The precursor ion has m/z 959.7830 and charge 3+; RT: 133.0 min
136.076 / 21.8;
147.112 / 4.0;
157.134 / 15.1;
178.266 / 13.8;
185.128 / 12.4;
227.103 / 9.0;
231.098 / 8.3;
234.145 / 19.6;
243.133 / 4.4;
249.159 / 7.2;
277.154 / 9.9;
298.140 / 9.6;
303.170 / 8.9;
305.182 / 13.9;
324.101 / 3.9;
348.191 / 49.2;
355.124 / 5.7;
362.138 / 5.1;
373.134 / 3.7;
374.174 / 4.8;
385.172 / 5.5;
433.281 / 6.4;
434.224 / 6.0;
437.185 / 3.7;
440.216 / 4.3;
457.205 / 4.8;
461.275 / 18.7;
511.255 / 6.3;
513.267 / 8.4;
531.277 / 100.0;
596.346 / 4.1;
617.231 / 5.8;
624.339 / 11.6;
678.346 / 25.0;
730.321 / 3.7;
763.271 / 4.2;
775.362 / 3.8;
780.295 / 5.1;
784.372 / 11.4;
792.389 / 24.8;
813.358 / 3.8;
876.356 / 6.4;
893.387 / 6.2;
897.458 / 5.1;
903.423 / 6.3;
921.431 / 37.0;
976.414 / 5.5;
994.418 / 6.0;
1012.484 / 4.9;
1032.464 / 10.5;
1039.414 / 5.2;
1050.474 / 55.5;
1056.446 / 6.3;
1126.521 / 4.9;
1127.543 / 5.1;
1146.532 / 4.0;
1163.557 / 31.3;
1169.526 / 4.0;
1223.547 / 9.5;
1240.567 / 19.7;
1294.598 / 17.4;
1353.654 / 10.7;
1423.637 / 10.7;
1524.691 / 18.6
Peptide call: AIYLYC(+57.02)LDNNITEMLEENFPEASK
Reliability: firm
Could also be: n/a
PTMs: carbamidomethylation on C6
Error: +0.8 ppm
Intensity explained: 88%
Cleavages seen: 22 of 23
Protein match: Condensin complex subunit 3 (YCG1, Q06680)
Measured neutral mass: 2876.327 Da
Residues the ladder does not order: A1-I2
Annotation:
immonium Y 136.076
y1 147.112
a2 157.134
b2 185.128
int PE 227.103
int TE 231.098
y2 234.145
int LE 243.133
int IY-CO 249.159
int IY 277.154
int PEA 298.140
y3 305.182
int YC(+57.02) 324.101
b3 348.191
int EEN-H2O 355.124
int TEM 362.138
int EEN 373.134
int EML 374.174
int PEAS 385.172
a4 433.281
y4 434.224
int LYC(+57.02) 437.185
int YLY 440.216
int LDNN 457.205
b4 461.275
y5-H2O 513.267
y5 531.277
a5 596.346
b5 624.339
y6 678.346
y7-NH3 775.362
b6 784.372
y7 792.389
b7 897.458
y8-H2O 903.423
y8 921.431
b8 1012.484
y9-H2O 1032.464
y9 1050.474
b9 1126.521
y10-NH3 1146.532
y10 1163.557
b10-NH3 1223.547
b10 1240.567
y11 1294.598
b11 1353.654
y12 1423.637
y13 1524.691

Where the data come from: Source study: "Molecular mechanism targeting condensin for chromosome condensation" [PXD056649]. Source species: Saccharomyces cerevisiae. Sample conditions: material: recombinant full-length Sgo1 with condensin holo-complex; treatment: BS3 crosslinking; extract: gel band, GluC then trypsin digest. Digestion enzyme: trypsin. The experiment used Orbitrap Fusion Lumos as its mass spectrometer.